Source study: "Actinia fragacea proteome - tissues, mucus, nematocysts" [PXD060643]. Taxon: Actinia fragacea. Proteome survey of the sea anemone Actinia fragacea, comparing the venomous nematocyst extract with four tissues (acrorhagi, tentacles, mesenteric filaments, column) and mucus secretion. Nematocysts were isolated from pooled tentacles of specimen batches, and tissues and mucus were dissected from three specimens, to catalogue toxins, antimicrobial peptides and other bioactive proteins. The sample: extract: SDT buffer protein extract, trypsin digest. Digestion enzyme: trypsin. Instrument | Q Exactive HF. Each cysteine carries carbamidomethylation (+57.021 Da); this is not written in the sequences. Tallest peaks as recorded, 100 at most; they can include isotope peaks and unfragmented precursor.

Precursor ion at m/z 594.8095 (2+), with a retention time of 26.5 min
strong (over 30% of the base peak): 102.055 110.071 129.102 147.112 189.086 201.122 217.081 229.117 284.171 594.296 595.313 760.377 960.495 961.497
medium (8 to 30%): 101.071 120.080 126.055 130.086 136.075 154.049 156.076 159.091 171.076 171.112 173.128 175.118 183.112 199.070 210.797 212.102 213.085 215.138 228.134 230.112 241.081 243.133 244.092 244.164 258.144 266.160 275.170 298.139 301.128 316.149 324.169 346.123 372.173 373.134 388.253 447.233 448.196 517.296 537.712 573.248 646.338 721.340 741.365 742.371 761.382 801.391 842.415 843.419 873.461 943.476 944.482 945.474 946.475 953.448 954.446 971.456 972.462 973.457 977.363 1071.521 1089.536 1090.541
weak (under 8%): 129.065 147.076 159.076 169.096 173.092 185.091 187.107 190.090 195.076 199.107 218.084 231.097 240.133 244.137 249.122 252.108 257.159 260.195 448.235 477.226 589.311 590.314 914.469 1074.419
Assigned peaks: y(1) = 147.112, y(2) = 275.170, y(3) = 388.253, y(4) = 517.296, y(5) = 646.338, y(6) = 760.377, y(7) = 873.461, y(8) = 960.495, y(9) = 1089.536, b(2) = 229.117, b(3) = 316.149, y(1)-H2O = 129.102, y(1)-NH3 = 130.086, y(2)-H2O = 257.159, y(2)-NH3 = 258.144, y(8)-NH3 = 943.476, y(9)-H2O = 1071.521, b(3)-H2O = 298.139, a(2) = 201.122, EEL internal = 372.173, NEE internal = 373.134, immonium Q = 101.071, immonium E = 102.055, y(6) M+1 = 761.382, y(8)-NH3 M+1 = 944.482, y(8) M+1 = 961.497, y(9) M+1 = 1090.541
Likeliest peptide: VESLNEELQK
Est. probability: 99%
Chemical formula: C50H85N13O20
Theoretical neutral mass: 1187.6034 Da
Bonds covered: 9 of 9
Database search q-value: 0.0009
Neutral mass: 1187.604 Da